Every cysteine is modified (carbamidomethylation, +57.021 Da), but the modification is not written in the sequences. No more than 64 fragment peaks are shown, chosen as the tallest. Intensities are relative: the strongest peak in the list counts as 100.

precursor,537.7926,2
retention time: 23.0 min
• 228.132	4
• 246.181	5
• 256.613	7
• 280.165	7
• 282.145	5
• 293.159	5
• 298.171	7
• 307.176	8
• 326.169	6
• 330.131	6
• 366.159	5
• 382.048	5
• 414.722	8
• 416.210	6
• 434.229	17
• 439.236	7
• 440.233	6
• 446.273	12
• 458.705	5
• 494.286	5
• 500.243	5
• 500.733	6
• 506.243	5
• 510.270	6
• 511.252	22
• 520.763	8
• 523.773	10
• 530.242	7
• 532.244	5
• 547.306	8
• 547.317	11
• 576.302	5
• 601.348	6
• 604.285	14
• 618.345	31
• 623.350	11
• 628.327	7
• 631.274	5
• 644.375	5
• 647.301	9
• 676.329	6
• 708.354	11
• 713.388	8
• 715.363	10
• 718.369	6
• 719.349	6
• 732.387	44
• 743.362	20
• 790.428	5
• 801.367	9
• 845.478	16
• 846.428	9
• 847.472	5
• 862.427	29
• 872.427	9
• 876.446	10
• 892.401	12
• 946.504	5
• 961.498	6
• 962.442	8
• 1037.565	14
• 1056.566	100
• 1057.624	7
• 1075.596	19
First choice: QTINALETGK (99%)
Modified residues: none
Precursor mass error: -1.0 ppm
Intensity explained: 29%
Bond coverage: 6 of 9
Observed mass: 1073.571 Da
Residues whose order the peaks leave open: E7-K10
Assigned peaks: 434.229: y4+, 547.306: y5+, 618.345: y6+, 732.387: y7+, 845.478: y8+, 946.504: y9+, 416.210: y4-H2O+, 715.363: y7-NH3+, 414.722: y8-NH3++, 326.169: b3-NH3+, 439.236: b4-H2O+, 510.270: b5-H2O+, 511.252: b5-NH3+, 623.350: b6-H2O+

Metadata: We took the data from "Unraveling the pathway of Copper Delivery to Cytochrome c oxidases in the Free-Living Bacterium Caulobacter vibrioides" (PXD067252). The biological material was derived from Caulobacter vibrioides NA1000. Sample conditions: strain: NA1000; material: whole cells. The protease used was trypsin. The measurements were made on timsTOF Pro.